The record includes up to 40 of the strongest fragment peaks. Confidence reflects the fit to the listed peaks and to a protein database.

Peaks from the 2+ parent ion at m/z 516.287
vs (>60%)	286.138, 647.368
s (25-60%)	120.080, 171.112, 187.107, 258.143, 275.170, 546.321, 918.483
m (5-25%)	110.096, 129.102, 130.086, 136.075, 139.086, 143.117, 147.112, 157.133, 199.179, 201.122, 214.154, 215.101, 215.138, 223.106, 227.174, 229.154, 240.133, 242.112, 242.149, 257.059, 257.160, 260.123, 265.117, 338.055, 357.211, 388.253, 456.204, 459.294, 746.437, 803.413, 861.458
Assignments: 129.102: y1-H2O+, 130.086: y1-NH3+, 143.117: a2+, 147.112: y1+, 171.112: b2+, 187.107: DV-CO internal, 201.122: VT internal, 214.154: IQ-CO internal, 215.101: DV internal, 242.112: TSA-H2O internal, 242.149: IQ internal, 257.160: y2-H2O+, 258.143: a3+, 260.123: TSA internal, 275.170: y2+, 286.138: b3+, 388.253: y3+, 459.294: y4+, 546.321: y5+, 647.368: y6+, 746.437: y7+, 861.458: y8+, 918.483: y9+
ID: LGDVTSAIQK
Probability correct: 0.90
Modifications: none
Elemental formula: C44H78N12O16
Neutral mass: 1030.559 Da
Residues the ladder does not order: none

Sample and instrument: Enzymatic digestion was performed using trypsin. The spectra were recorded on Q Exactive. Processing: isotope clusters collapsed and converted to charge 1; other peaks left as measured.